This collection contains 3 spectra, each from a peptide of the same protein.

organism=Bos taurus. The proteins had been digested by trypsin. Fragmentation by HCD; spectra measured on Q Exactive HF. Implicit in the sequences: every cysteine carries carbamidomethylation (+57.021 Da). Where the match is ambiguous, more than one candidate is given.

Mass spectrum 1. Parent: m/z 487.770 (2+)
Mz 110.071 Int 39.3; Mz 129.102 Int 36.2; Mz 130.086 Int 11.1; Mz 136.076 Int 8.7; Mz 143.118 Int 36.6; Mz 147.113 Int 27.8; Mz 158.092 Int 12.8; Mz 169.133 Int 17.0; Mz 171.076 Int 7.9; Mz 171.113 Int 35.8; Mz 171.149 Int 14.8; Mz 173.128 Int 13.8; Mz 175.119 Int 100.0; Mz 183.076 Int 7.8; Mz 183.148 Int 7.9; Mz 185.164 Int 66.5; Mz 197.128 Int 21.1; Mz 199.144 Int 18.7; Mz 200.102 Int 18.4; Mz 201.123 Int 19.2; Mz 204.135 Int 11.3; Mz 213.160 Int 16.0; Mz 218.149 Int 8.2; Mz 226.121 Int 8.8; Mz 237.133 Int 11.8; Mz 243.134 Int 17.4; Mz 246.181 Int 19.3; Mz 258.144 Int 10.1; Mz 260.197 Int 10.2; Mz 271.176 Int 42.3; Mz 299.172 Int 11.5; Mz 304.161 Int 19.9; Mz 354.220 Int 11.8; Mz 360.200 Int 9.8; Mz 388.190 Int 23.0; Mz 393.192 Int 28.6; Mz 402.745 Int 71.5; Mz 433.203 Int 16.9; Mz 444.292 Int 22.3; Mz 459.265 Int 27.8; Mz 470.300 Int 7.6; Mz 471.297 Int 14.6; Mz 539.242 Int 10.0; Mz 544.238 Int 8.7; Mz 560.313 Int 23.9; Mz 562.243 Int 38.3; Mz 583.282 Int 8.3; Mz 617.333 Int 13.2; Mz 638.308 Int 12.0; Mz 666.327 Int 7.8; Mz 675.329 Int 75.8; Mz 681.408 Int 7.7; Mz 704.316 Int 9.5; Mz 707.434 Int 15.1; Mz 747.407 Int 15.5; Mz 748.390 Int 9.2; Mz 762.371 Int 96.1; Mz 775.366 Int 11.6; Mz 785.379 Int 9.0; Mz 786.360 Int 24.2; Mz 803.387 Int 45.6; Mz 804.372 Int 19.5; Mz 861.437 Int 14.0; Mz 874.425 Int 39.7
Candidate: LVSDTVGQR (prob. 90%)
Peak annotations: y1-NH3 (158.092) | y1 (175.119) | a2 (185.164) | b2 (213.160) | internal TVG (258.144) | y3 (360.200) | y4 (459.265) | y5 (560.313) | y6 (675.329) | y7 (762.371) | y8 (861.437)
Looks chimeric with: VAQLEEER/2 at m/z 487.25, with b2 (171.113) | b3 (299.172) | y2 (304.161) | y3 (433.203) | y4 (562.243) | y6 (803.387) | y7 (874.425)

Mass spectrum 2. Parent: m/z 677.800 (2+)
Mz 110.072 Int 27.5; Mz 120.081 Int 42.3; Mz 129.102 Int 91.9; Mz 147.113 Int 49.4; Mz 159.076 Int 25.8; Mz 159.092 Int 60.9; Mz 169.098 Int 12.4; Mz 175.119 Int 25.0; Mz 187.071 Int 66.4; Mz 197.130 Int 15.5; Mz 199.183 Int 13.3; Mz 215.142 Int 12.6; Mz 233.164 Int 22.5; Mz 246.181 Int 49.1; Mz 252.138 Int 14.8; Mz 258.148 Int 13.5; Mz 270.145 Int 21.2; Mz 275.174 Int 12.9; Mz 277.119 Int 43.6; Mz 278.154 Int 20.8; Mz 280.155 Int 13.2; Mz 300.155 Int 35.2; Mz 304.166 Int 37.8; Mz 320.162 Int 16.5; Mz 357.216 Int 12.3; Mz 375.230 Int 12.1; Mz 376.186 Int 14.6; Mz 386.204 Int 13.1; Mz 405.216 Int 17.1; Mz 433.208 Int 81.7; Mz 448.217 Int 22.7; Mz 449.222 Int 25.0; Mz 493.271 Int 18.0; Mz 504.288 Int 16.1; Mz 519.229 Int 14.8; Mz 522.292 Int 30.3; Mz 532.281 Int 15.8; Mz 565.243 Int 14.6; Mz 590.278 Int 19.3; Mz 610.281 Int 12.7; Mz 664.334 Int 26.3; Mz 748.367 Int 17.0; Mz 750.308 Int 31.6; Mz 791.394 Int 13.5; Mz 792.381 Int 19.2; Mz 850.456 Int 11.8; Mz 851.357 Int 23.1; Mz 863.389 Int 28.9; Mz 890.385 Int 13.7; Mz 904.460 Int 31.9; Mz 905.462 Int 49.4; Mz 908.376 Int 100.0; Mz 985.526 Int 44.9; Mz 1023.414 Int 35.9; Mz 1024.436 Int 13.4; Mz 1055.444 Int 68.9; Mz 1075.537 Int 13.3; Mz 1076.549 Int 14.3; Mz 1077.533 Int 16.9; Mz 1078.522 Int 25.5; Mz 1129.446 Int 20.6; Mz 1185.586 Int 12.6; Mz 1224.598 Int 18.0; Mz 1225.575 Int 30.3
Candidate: GEIFGTCGEEQK (prob. 99%)
Peak annotations: imm(F) (120.081) | y1-H2O (129.102) | y1 (147.113) | a2 (159.076) | b2 (187.071) | y2-NH3 (258.148) | y2 (275.174) | b3 (300.155) | y3-H2O (386.204) | y5 (590.278) | y6 (750.308) | y7 (851.357) | y8 (908.376) | y9 (1055.444)

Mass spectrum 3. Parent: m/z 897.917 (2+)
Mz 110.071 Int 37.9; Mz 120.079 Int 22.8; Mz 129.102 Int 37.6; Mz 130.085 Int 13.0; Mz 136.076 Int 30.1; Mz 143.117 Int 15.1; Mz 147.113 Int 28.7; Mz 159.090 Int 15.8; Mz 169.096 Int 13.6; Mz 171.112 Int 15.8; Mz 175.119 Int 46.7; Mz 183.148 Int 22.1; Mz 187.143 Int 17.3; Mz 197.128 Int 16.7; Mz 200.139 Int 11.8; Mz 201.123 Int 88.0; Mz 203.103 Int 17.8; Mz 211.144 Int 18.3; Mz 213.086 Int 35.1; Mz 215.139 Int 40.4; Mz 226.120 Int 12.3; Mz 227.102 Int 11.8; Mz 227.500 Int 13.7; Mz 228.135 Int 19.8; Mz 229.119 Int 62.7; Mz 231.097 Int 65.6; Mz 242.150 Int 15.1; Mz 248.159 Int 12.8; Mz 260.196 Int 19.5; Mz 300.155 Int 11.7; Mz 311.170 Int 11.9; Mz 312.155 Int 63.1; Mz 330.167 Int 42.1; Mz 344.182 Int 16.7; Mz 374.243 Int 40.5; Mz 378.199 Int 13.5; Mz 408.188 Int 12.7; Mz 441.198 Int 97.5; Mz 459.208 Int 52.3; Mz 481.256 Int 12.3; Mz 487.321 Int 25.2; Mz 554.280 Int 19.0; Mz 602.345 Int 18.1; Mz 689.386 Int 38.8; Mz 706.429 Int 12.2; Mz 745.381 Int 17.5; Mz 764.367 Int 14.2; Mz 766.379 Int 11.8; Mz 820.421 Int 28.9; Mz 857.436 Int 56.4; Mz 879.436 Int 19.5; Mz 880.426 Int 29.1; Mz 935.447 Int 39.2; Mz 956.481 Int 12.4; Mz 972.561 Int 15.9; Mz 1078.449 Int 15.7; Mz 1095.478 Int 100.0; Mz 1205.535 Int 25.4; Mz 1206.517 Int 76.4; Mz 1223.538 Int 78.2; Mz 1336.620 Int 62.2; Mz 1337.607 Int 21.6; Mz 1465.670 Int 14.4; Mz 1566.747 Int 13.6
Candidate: DLTEIQCDMSDINLK (prob. 99%)
Peak annotations: y1-H2O (129.102) | y1-NH3 (130.085) | y1 (147.113) | internal LT-CO (187.143) | internal LT-H2O (197.128) | internal IN-CO (200.139) | a2 (201.123) | internal TE-CO (203.103) | internal TE-H2O (213.086) | internal LT (215.139) | internal IN (228.135) | b2 (229.119) | internal TE (231.097) | internal IQ (242.150) | y2 (260.196) | b3-H2O (312.155) | b3 (330.167) | internal LTE (344.182) | y3 (374.243) | b4-H2O (441.198) | b4 (459.208) | y4 (487.321) | b5-H2O (554.280) | y5 (602.345) | y6 (689.386) | y7 (820.421) | y8 (935.447) | y9-NH3 (1078.449) | y9 (1095.478) | y10-H2O (1205.535) | y10-NH3 (1206.517) | y10 (1223.538) | y11 (1336.620) | y12 (1465.670)

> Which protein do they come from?
Microtubule actin crosslinking factor 1 (MACF1, A0AAA9T0L5).